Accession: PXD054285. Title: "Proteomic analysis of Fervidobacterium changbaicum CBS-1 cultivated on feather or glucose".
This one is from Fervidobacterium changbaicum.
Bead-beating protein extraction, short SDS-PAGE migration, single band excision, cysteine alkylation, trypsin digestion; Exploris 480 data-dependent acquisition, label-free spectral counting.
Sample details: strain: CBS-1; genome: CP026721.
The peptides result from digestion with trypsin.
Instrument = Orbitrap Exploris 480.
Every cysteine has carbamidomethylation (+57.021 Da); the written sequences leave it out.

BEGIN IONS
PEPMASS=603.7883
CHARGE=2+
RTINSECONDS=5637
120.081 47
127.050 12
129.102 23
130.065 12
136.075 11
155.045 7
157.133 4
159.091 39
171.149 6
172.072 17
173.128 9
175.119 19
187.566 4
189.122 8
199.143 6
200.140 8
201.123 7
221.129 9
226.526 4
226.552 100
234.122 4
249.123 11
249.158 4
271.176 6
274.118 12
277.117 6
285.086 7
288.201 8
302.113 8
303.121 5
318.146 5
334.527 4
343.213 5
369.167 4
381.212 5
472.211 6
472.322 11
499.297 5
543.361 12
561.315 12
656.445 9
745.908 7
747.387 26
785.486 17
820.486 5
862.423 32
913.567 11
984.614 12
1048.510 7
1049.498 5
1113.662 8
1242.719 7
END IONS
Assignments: immonium W at 159.091; y1+ at 175.119; y2-NH3+ at 271.176; y2+ at 288.201; y4+ at 561.315; y5+ at 747.387; y6+ at 862.423; y7+ at 1048.510
Candidate: GTWDWSWIR
Chance of being right: 99%
Precursor mass error: +0.2 ppm | Explained intensity: 23% | Bond coverage: 6 of 8 | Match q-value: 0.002 | Protein: ABC transporter substrate-binding protein (CBS1_00510, A0ABX5QPI8) | Location: 270-278 | Taxon: Fervidobacterium changbaicum | Neutral mass: 1205.562 Da | Termini: one end was not made by the enzyme | Order not fixed by the main ion series: G1-T2, S6-W7